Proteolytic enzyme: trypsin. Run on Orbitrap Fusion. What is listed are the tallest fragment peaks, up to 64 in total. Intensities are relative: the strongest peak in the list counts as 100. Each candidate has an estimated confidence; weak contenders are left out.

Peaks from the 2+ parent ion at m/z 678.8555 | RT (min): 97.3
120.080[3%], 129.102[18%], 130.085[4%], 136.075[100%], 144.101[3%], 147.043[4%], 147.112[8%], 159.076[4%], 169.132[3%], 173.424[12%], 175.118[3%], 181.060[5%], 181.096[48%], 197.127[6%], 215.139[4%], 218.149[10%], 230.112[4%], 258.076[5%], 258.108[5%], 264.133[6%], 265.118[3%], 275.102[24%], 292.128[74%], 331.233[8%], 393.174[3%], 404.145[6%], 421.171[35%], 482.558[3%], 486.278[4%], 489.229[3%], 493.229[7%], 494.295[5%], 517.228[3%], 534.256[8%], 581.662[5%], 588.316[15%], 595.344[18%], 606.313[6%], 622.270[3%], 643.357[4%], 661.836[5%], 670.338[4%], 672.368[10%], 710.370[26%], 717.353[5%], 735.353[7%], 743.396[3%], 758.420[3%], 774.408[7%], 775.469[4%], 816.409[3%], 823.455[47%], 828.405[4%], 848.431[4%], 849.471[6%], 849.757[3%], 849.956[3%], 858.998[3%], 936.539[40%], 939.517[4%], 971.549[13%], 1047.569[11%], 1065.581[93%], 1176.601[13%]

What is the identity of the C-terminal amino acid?
K = lysine.

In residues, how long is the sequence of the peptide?
Residues: 11.

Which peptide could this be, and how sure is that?
1. YQEILDTYIAK (confidence 0.99)

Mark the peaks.
  129.10 y1-H2O
  130.09 y1-NH3
  136.08 Imm-Y
  147.11 y1
  218.15 y2
  230.11 internal-QE-CO
  258.11 internal-QE
  264.13 a2
  265.12 internal-TY
  275.10 b2-NH3
  292.13 b2
  331.23 y3
  393.17 a3
  404.15 b3-NH3
  421.17 b3
  493.23 internal-LDTY
  494.30 y4
  517.23 b4-NH3
  534.26 b4
  588.32 y10-H2O++
  595.34 y5
  670.34 prec-NH3++
  710.37 y6
  823.46 y7
  936.54 y8
  1047.57 y9-H2O
  1065.58 y9

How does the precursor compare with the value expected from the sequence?
The deviation from the calculated m/z of 678.8559 is -0.6 ppm.

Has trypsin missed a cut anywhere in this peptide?
None present.